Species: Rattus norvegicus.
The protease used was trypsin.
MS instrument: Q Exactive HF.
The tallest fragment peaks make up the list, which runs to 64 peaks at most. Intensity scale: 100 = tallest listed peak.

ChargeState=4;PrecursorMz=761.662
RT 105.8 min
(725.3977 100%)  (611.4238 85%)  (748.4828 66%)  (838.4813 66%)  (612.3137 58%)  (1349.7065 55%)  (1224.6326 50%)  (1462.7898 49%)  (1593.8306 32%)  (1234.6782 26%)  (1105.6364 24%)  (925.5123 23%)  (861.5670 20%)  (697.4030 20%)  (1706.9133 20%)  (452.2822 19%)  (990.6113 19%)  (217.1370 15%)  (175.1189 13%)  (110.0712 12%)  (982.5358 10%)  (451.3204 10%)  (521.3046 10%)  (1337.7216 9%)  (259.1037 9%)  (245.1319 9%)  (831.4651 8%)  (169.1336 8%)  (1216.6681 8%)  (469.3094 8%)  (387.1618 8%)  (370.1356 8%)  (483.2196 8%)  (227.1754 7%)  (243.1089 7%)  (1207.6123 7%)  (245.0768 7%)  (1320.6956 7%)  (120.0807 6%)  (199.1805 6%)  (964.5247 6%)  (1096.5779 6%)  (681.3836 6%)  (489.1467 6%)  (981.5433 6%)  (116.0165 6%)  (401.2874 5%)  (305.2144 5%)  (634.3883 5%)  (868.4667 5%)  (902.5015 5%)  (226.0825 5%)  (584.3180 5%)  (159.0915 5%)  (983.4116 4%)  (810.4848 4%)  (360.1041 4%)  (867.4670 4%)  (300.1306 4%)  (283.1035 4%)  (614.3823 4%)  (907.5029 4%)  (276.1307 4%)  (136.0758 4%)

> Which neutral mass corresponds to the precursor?
3042.619 Da, where the mass equals 4 times (m/z − 1.00728).

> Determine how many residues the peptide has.
Its length is 23 residues.

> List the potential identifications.
[+304.2071]-FC[+57.0215]IISGNQLLMLDEDEIHPLLIR, probability 99%

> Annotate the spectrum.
{"y(1)+": 175.1189, "y(3)+": 401.2874, "y(5)+": 611.4238, "y(6)+": 748.4828, "y(7)+": 861.5670, "y(8)+": 990.6113, "y(9)+": 1105.6364, "y(10)+": 1234.6782, "y(11)+": 1349.7065, "y(12)+": 1462.7898, "y(13)+": 1593.8306, "y(14)+": 1706.9133, "y(21)++": 1216.6681, "b(1)+": 452.2822, "b(2)+": 612.3137, "b(3)+": 725.3977, "b(4)+": 838.4813, "b(5)+": 925.5123, "b(6)+": 982.5358, "b(7)+": 1096.5779, "b(8)+": 1224.6326, "b(9)+": 1337.7216, "b(5)-H2O+": 907.5029, "b(6)-H2O+": 964.5247, "b(8)-NH3+": 1207.6123, "b(9)-NH3+": 1320.6956, "a(2)+": 584.3180, "a(3)+": 697.4030, "a(4)+": 810.4848, "internal-II-CO": 199.1805, "internal-LM-CO": 217.1370, "internal-II": 227.1754, "internal-NQ": 243.1089, "internal-DE": 245.0768, "internal-LM": 245.1319, "internal-SGN": 259.1037, "internal-GNQ": 300.1306, "internal-DED": 360.1041, "internal-SGNQ": 387.1618, "internal-DEDE": 489.1467, "H immonium": 110.0712, "F immonium": 120.0807, "whole tag": 305.2144}